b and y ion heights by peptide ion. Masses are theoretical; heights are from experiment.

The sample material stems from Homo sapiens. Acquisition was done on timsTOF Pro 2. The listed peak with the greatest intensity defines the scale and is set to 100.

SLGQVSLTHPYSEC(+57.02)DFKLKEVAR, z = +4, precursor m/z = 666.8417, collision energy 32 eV
246.156 [61] <y2>
474.267 [16] <y4>
495.808 [93] <y8 2+>
602.362 [100] <y5>
633.337 [21] <y10 2+>
715.446 [34] <y6>
822.906 [26] <y13 2+>
843.541 [23] <y7>
871.433 [18] <y14 2+>
939.962 [61] <y15 2+>
990.486 [80] <y16 2+>
1047.028 [16] <y17 2+>
1090.544 [89] <y18 2+>
1140.078 [16] <y19 2+>
1232.618 [20] <y21 2+>

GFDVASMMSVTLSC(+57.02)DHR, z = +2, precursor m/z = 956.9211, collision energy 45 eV
312.178 [97] <y2>
320.124 [66] <b3>
419.193 [82] <b4>
427.205 [15] <y3>
490.230 [53] <b5>
577.262 [18] <b6>
587.235 [15] <y4>
674.267 [100] <y5>
708.302 [92] <b7>
787.352 [14] <y6>
839.343 [32] <b8>
888.399 [55] <y7>
987.468 [15] <y8>
1074.500 [89] <y9>
1205.540 [58] <y10>
1326.607 [28] <b13>
1336.581 [64] <y11>
1423.613 [14] <y12>
1494.650 [35] <y13>

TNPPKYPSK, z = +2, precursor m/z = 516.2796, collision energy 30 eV
234.145 [60] <y2>
313.151 [40] <b3>
331.198 [39] <y3>
494.261 [20] <y4>
622.356 [21] <y5>
719.409 [41] <y6>
816.461 [100] <y7>
885.446 [10] <b8>

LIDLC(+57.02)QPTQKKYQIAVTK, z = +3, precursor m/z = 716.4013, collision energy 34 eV
342.202 [52] <b3>
347.229 [31] <y3>
418.266 [25] <y4>
455.286 [11] <b4>
475.787 [27] <y8 2+>
531.350 [5] <y5>
603.864 [10] <y10 2+>
615.317 [5] <b5>
659.409 [18] <y6>
702.914 [29] <y12 2+>
743.376 [5] <b6>
744.898 [23] <b12 2+>
822.472 [26] <y7>
846.959 [27] <y14 2+>
865.469 [11] <b14 2+>
903.501 [26] <y15 2+>
961.014 [100] <y16 2+>
1017.556 [24] <y17 2+>
1078.662 [11] <y9>
1307.768 [5] <y11>
1404.821 [22] <y12>

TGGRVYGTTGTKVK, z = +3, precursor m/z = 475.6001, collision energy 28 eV
317.200 [40] <y6 2+>
372.199 [9] <b4>
374.276 [43] <y3>
396.235 [7] <y8 2+>
471.267 [53] <b5>
475.324 [41] <y4>
475.738 [22] <b10 2+>
526.262 [28] <b11 2+>
527.301 [41] <y10 2+>
532.345 [100] <y5>
590.309 [16] <b12 2+>
633.393 [40] <y6>
633.862 [47] <y12 2+>
634.331 [35] <b6>
662.373 [71] <y13 2+>
691.352 [43] <b7>
734.441 [15] <y7>
791.462 [15] <y8>
792.400 [7] <b8>
950.469 [41] <b10>
1051.517 [15] <b11>

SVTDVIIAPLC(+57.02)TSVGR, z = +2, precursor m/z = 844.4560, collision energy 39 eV
187.108 [40] <b2>
288.155 [28] <b3>
331.209 [29] <y3>
403.182 [100] <b4>
502.251 [71] <b5>
519.289 [39] <y5>
615.335 [62] <b6>
679.319 [55] <y6>
728.419 [43] <b7>
799.456 [25] <b8>
889.456 [64] <y8>
960.493 [65] <y9>
1073.577 [46] <y10>
1186.661 [53] <y11>
1285.730 [33] <y12>
1400.757 [9] <y13>

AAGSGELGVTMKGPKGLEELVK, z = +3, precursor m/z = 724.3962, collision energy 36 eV
359.265 [65] <y3>
473.199 [76] <b6>
488.308 [67] <y4>
535.316 [100] <y10 2+>
586.283 [78] <b7>
643.305 [28] <b8>
664.884 [14] <y12 2+>
764.942 [53] <y14 2+>
787.456 [66] <y7>
793.453 [37] <y15 2+>
849.995 [65] <y16 2+>
914.516 [85] <y17 2+>
943.027 [66] <y18 2+>
986.543 [41] <y19 2+>
1015.054 [81] <y20 2+>
1050.572 [32] <y21 2+>
1069.625 [44] <y10>
1102.556 [13] <b12>
1159.578 [27] <b13>
1197.720 [70] <y11>
1429.808 [47] <y13>

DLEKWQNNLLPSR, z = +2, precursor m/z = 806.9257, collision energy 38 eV
229.118 [71] <b2>
358.161 [55] <b3>
359.204 [92] <y3>
472.288 [100] <y4>
486.256 [61] <b4>
585.372 [51] <y5>
672.335 [13] <b5>
699.415 [78] <y6>
800.394 [58] <b6>
813.458 [75] <y7>
941.516 [49] <y8>
1127.596 [46] <y9>
1254.648 [32] <b10>
1438.733 [26] <b12>

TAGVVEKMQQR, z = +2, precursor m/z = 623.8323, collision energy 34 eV
230.114 [36] <b3>
303.178 [33] <y2>
329.182 [23] <b4>
428.250 [39] <b5>
431.236 [21] <y3>
562.277 [56] <y4>
690.372 [39] <y5>
819.414 [100] <y6>
918.483 [88] <y7>
1017.551 [9] <y8>
1074.572 [42] <y9>
1145.609 [27] <y10>

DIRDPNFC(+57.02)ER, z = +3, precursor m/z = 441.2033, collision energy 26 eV
304.162 [100] <y2>
385.219 [19] <b3>
411.682 [36] <y6 2+>
464.192 [79] <y3>
500.246 [89] <b4>
611.261 [65] <y4>
711.342 [21] <b6>
822.356 [16] <y6>

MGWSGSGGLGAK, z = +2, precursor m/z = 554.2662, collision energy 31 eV
275.171 [22] <y3>
375.149 [85] <b3>
388.255 [28] <y4>
445.277 [13] <y5>
502.298 [48] <y6>
589.330 [27] <y7>
646.352 [74] <y8>
733.384 [100] <y9>
919.463 [26] <y10>
976.485 [29] <y11>

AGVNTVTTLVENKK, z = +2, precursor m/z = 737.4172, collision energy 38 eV
228.134 [44] <b3>
275.208 [31] <y2>
389.251 [16] <y3>
443.225 [71] <b5>
518.293 [54] <y4>
542.293 [100] <b6>
617.362 [60] <y5>
643.341 [32] <b7>
730.446 [65] <y6>
744.389 [40] <b8>
831.493 [51] <y7>
932.541 [92] <y8>
956.541 [34] <b10>
1031.609 [16] <y9>
1085.584 [30] <b11>
1132.657 [14] <y10>
1246.700 [12] <y11>

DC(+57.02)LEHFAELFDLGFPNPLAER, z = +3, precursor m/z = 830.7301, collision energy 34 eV
276.065 [20] <b2>
350.193 [40] <y6 2+>
375.199 [17] <y3>
398.719 [46] <y7 2+>
472.253 [61] <y8 2+>
488.283 [14] <y4>
501.703 [35] <b8 2+>
557.306 [57] <y10 2+>
558.245 [91] <b9 2+>
585.336 [30] <y5>
614.820 [31] <y11 2+>
631.779 [18] <b10 2+>
655.250 [15] <b5>
689.293 [65] <b11 2+>
699.378 [7] <y6>
796.431 [100] <y7>
802.319 [34] <b6>
847.880 [23] <b14 2+>
873.356 [39] <b7>
943.500 [14] <y8>
1000.521 [42] <y9>
1002.399 [16] <b8>
1113.605 [30] <y10>
1115.483 [16] <b9>
1228.632 [7] <y11>
1262.551 [7] <b10>
1375.700 [16] <y12>
1377.578 [7] <b11>
1490.662 [9] <b12>
1547.683 [8] <b13>
1694.752 [17] <b14>

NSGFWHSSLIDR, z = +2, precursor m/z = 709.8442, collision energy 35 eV
259.104 [41] <b3>
290.146 [67] <y2>
406.172 [66] <b4>
516.314 [62] <y4>
592.251 [33] <b5>
603.346 [67] <y5>
690.378 [100] <y6>
729.310 [45] <b6>
827.437 [88] <y7>
1013.516 [14] <y8>
1016.458 [13] <b9>
1160.585 [32] <y9>